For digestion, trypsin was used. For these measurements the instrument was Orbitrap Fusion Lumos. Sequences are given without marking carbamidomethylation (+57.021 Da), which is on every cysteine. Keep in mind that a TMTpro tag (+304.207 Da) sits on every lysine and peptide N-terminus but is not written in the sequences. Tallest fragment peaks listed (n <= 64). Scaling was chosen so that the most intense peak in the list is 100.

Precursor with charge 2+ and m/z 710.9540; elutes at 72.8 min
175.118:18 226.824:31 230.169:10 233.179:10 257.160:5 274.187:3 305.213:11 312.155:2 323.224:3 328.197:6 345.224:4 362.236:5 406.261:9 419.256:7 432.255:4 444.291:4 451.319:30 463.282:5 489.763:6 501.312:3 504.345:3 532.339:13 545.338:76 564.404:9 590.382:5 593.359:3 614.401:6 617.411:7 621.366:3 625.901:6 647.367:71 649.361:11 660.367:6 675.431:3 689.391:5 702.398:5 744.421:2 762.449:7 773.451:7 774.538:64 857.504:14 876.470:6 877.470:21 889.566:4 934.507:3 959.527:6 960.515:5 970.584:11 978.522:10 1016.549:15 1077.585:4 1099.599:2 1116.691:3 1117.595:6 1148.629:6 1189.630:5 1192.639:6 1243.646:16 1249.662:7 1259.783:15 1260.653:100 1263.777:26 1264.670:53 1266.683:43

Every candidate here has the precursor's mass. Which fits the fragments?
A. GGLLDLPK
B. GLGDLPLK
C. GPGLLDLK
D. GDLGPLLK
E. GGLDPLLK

Answer: E (GGLDPLLK).

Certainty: 99%
Explained peaks: {"y1 +K": 451.319, "y2 +L": 564.404, "y4 +PL": 774.538, "y5 +D": 889.566, "b1 +G": 362.236, "b2 +G": 419.256, "b3 +L": 532.339, "b4 +D": 647.367, "b5 +P": 744.421, "b6 +L": 857.504, "b7 +L": 970.584, "a3": 504.345, "whole tag": 305.213}
Likely also present: TGWLDTVAVR, charge 2, m/z 711.40; its peaks: y1 175.118, y2 274.187, y3 345.224, y4 444.291, b2 463.282, y5 545.338, b3 649.361, y6 660.367, b4 762.449, y7 773.451, b5 877.470, y8 959.527, b6 978.522, y9 1016.549, b7 1077.585, b8 1148.629